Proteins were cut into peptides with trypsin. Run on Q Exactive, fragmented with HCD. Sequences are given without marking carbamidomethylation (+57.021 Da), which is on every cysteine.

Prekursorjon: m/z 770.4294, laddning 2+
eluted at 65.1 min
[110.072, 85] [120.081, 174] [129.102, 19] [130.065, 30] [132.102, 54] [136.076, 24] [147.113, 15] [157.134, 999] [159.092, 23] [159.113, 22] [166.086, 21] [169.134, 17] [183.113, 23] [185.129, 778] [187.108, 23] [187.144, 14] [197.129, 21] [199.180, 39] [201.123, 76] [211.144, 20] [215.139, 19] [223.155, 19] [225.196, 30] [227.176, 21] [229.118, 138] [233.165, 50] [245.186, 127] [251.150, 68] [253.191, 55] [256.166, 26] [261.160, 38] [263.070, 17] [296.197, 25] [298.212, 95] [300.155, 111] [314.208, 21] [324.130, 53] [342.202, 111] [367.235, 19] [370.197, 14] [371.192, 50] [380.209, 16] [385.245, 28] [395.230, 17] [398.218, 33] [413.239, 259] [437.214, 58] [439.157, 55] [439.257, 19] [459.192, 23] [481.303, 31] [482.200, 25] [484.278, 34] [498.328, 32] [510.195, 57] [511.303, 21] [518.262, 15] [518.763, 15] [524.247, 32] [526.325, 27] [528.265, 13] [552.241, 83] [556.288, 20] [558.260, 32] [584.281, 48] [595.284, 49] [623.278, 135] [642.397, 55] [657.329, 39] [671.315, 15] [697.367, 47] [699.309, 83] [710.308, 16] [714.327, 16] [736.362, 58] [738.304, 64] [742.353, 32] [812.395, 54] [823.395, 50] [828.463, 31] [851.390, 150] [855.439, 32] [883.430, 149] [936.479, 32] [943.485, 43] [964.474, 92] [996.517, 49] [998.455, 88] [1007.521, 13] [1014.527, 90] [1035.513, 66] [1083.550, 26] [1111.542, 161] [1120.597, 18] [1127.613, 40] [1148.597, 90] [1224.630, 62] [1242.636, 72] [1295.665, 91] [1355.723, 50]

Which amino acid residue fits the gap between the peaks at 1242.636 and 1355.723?
Gap 113.087: leucine or isoleucine (L/I), residue mass 113.084.

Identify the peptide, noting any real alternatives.
AILDLADGEHLFIL
Confidence: confident

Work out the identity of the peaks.
m/z 132.102: y1
m/z 245.186: y2
m/z 642.397: y5
m/z 828.463: y7
m/z 943.485: y8
m/z 1014.527: y9
m/z 1127.613: y10
m/z 1242.636: y11
m/z 1355.723: y12
m/z 185.129: b2
m/z 298.212: b3
m/z 413.239: b4
m/z 526.325: b5
m/z 1035.513: b10
m/z 518.262: b10²⁺
m/z 1148.597: b11
m/z 1295.665: b12
m/z 227.176: y2-H2O
m/z 996.517: y9-H2O
m/z 1224.630: y11-H2O
m/z 395.230: b4-H2O
m/z 157.134: a2
m/z 385.245: a4
m/z 498.328: a5
m/z 1007.521: a10
m/z 1120.597: a11
m/z 201.123: internal LD-CO
m/z 223.155: internal HL-CO
m/z 229.118: internal LD
m/z 233.165: internal LF-CO
m/z 251.150: internal HL
m/z 261.160: internal LF
m/z 300.155: internal DLA
m/z 324.130: internal GEH
m/z 342.202: internal ILD
m/z 398.218: internal HLF
m/z 437.214: internal GEHL
m/z 439.157: internal DGEH
m/z 511.303: internal HLFI
m/z 110.072: imm(H)
m/z 120.081: imm(F)
m/z 518.763: b10²⁺+i

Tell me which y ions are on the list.
y1, y2, y5, y7, y8, y9, y10, y11 and y12.

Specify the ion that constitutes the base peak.
m/z 157.134 is due to a2, that is, the first 2 residues (AI), charge 1+, minus CO.

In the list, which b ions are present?
b2, b3, b4, b5, b10, b11 and b12.

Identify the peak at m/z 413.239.
m/z 413.239 represents b4, namely the first 4 residues (AILD), charge 1+.